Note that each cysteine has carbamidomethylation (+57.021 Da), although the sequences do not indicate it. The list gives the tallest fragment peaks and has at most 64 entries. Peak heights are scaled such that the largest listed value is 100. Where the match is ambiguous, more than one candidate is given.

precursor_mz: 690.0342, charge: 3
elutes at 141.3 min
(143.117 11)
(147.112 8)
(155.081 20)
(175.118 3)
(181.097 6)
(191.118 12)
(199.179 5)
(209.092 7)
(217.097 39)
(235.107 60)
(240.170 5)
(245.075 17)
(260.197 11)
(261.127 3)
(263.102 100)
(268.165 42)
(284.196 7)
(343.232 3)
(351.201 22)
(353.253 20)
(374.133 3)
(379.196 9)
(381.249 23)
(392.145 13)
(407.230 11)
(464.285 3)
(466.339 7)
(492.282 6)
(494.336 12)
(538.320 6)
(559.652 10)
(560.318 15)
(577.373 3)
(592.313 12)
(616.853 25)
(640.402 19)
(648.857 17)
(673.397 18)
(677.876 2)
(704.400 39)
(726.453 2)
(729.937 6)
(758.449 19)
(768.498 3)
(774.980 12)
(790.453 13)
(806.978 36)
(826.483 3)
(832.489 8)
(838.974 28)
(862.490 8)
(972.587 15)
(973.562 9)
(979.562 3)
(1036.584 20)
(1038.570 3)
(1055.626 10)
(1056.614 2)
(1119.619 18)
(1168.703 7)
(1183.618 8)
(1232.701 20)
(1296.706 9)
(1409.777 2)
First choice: FDEPGLILM[+15.9949]GFKPTVM[+15.9949]LK (99%)
Mods: oxidation on M9 and oxidation on M16; Monoisotopic mass: 2067.0785 Da; Error: +1.1 ppm; Explained intensity: 69%; Bond coverage: 13 of 17; Protein: X-ray repair cross-complementing protein 6 (Xrcc6, P23475); Residues: 338-355; Taxon: Mus musculus; Order not fixed by the main ion series: F1-D2, G5-L6, P13-V15
Peak annotations:
y1 147.112
a2 235.107
y2 260.197
b2 263.102
int PGL 268.165
int GLI 284.196
y3-CH4SO 343.232
b3-H2O 374.133
int PGLI 381.249
b3 392.145
y3 407.230
int PGLIL 494.336
y15³⁺ 559.652
y10-CH4SO²⁺ 560.318
y10²⁺ 592.313
y11-CH4SO²⁺ 616.853
y6-CH4SO 640.402
y11²⁺ 648.857
y6 704.400
y14-CH4SO²⁺ 758.449
y7-CH4SO 768.498
y14²⁺ 790.453
y15-CH4SO²⁺ 806.978
y7 832.489
y15²⁺ 838.974
y9-CH4SO 972.587
y8 979.562
y9 1036.584
y10-CH4SO 1119.619
y10 1183.618
y11-CH4SO 1232.701
y11 1296.706
y12 1409.777

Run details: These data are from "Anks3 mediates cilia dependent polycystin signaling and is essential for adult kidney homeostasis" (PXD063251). The origin of the sample is Mus musculus. Conditions of this sample: strain: Pkd1 flox/flox; Pax8rtTA; TetOCre; material: primary kidney cell culture; extract: anti-Anks3 immunoprecipitate, 75 kDa gel band. The digesting enzyme was trypsin. The mass spectrometer used for acquisition was Q Exactive Plus.